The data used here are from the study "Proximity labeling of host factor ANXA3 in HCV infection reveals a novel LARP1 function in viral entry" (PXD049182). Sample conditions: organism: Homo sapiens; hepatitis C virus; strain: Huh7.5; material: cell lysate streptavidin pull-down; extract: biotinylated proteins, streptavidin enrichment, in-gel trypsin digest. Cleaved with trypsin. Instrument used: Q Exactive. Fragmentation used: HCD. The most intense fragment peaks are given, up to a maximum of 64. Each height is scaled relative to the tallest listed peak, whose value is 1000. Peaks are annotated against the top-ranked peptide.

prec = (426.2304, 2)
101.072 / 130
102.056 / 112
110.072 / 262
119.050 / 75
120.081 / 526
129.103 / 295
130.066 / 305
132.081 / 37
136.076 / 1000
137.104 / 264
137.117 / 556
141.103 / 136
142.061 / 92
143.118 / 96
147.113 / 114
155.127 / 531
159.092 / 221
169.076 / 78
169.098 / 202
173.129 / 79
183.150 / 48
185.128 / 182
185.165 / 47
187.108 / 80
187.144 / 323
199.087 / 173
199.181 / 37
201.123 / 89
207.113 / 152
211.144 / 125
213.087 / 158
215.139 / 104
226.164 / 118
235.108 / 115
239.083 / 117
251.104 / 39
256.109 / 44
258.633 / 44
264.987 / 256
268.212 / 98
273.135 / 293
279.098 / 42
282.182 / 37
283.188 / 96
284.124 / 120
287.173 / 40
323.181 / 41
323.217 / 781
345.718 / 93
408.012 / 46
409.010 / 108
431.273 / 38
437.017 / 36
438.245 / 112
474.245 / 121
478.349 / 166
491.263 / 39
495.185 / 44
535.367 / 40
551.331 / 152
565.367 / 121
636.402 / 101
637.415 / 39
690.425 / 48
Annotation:
y1-18	137.117
y1	155.127
immonium W	159.092
y2	226.164
a2	273.135
internal DPA	284.124
y3	323.217
y4	438.245
y5	551.331
Match: NWLDPAK[+8.0142]
Confidence: very high, 99%
Calculated monoisotopic mass: 850.4429 Da
Share of listed intensity explained: 28%
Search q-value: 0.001